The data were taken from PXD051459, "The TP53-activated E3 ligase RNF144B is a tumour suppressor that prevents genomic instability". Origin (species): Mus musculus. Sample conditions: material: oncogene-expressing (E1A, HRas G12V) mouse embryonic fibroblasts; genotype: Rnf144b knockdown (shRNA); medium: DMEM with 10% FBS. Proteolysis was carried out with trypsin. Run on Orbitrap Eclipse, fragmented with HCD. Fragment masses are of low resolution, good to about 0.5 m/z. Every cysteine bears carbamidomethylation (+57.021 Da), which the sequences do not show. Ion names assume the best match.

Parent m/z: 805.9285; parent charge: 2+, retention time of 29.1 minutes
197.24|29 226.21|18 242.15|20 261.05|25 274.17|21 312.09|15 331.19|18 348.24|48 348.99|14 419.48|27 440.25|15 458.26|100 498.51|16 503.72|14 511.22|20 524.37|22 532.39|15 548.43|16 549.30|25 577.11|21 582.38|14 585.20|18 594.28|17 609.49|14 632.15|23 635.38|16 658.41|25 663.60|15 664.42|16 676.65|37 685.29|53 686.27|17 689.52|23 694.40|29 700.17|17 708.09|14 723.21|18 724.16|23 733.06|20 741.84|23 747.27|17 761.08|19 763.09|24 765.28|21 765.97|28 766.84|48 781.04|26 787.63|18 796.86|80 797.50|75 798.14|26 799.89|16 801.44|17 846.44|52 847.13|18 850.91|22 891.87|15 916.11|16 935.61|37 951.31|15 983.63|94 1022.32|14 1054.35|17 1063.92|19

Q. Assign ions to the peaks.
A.
261.05: y2
348.24: y3
419.48: y4
548.43: y5
846.44: y8
983.63: y9
685.29: y13++
242.15: b2
458.26: b4
935.61: b9
331.19: y3-NH3
658.41: y6-H2O
440.25: b4-H2O
796.86: precursor-H2O++

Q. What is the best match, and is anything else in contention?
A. KITDGLHGLQEASNK
Match probability: 99%
Runners-up: -